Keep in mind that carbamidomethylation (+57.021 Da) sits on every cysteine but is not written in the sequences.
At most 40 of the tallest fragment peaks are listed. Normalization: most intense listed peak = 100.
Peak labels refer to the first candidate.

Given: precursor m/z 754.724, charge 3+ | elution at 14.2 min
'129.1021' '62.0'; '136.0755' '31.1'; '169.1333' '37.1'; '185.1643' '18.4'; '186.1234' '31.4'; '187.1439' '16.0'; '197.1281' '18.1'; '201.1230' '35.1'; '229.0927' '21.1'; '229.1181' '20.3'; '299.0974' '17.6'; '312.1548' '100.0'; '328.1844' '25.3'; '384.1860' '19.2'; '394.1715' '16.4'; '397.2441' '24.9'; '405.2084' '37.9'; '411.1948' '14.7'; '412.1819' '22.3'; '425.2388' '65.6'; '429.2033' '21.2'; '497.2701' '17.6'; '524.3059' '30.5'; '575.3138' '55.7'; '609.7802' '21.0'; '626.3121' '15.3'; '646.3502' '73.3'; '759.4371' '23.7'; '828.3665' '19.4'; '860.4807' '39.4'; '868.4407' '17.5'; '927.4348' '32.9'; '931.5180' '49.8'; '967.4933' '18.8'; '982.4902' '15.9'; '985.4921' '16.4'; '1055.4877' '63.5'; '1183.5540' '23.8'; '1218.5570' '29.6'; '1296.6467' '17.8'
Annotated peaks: 405.21 (y_4) | 575.31 (y_6 +GI) | 646.35 (y_7 +A) | 759.44 (y_8 +I) | 860.48 (y_9 +T) | 931.52 (y_10 +A) | 828.37 (b_7) | 927.43 (b_8 +V) | 1055.49 (b_9 +Q) | 1218.56 (b_10 +Y) | 609.78 (b_10 2+) | 129.10 (y_1-H2O) | 136.08 (Y immonium)
Proposed peptide: TTSCQHLVQYLATIAGISGNK
Reliability: secure
Matched intensity: 44%; Cleavages seen: 10 of 20; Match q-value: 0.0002; Neutral mass: 2261.150 Da; Stretches of unproven order: T1-L7, G16-I17, S18-K21

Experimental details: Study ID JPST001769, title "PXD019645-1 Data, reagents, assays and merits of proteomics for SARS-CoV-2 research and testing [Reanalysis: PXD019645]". Cleavage enzyme: trypsin. Analysis was carried out on Orbitrap Fusion Lumos.